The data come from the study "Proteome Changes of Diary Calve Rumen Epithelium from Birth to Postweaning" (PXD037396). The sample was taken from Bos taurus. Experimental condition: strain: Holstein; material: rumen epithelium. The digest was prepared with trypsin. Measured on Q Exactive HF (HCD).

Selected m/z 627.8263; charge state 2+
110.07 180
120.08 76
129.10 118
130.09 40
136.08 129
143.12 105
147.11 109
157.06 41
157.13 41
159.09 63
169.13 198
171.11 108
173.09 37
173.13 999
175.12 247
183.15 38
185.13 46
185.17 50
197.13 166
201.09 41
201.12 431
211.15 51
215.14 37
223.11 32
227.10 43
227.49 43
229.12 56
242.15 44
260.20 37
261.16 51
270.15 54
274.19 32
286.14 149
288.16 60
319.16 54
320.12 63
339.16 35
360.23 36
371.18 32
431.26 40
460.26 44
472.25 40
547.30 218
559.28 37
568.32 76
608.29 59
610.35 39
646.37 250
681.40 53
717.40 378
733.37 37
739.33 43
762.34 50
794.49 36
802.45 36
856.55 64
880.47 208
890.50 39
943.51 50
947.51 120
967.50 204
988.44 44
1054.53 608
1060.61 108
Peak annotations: y1+ +R 175.12, y2+ +V 274.19, y3+ +W 460.26, y4+ +S 547.30, y5+ +V 646.37, y6+ +A 717.40, y7+ +Y 880.47, y8+ +S 967.50, y9+ +S 1054.53, b2+ +SL 201.12, b3+ +S 288.16, b3-H2O+ 270.15, a2+ 173.13, int(AV-CO) 143.12, int(AV) 171.11, int(VSWV) 472.25, Imm-Y 136.08, Imm-W 159.09
Likeliest peptide: SLSSYAVSWVR (99%)
Modifications: none; Elemental formula: C57H87N15O17; Precursor error: -1.9 ppm; Matched intensity: 59%; Backbone bonds with an ion: 9 of 10; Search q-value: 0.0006; Source protein: Ig-like domain-containing protein (LOC104968484, G3N188); Position in protein: 47-57; Species: Bos taurus; Cleavage: one end was not made by the enzyme; Stretches of unproven order: S1-L2